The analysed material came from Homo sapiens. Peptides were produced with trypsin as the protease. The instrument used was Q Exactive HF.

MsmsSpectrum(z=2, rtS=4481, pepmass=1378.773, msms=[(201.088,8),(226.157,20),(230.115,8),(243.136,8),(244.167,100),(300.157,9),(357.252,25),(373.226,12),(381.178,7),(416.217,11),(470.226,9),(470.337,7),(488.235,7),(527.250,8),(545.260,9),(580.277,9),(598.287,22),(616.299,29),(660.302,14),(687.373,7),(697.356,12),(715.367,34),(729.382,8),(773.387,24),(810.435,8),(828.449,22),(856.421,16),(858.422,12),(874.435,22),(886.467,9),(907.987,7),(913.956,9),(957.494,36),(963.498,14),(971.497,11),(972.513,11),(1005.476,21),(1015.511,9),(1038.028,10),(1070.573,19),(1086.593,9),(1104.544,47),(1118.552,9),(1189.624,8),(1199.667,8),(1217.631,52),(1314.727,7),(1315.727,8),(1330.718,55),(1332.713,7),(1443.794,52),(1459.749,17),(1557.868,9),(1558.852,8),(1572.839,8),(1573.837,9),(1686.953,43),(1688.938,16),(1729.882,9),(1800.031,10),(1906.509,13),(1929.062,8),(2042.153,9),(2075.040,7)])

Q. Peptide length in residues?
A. It contains 25 residues.

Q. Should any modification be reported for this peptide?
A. No.

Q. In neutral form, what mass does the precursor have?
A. 2755.531 Da, i.e. (m/z − 1.00728) × 2.

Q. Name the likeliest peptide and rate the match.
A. VAESTQVLELPFKGDDITMVLILPK, secure, 99%

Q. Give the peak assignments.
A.
201.088: int AE
226.157: y2-18
230.115: int TQ
243.136: int LE
244.167: y2
300.157: b3
357.252: y3
373.226: int PFK
416.217: int STQV
470.226: b5-18
470.337: y4
488.235: b5
598.287: b6-18
616.299: b6
660.302: int PFKGDD
687.373: a7
697.356: b7-18
715.367: b7
810.435: b8-18
828.449: b8
856.421: b16-18^2
957.494: b9
963.498: b18-18^2
972.513: b18^2
1038.028: b19^2
1070.573: b10
1314.727: y12
1315.727: y12 isotope
1686.953: y15
1729.882: b16
1800.031: y16
1929.062: y17
2042.153: y18
2075.040: b19

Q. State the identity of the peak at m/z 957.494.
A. Ion: b9. m/z: 957.494. Corresponds to the first 9 residues (VAESTQVLE), charge 1+.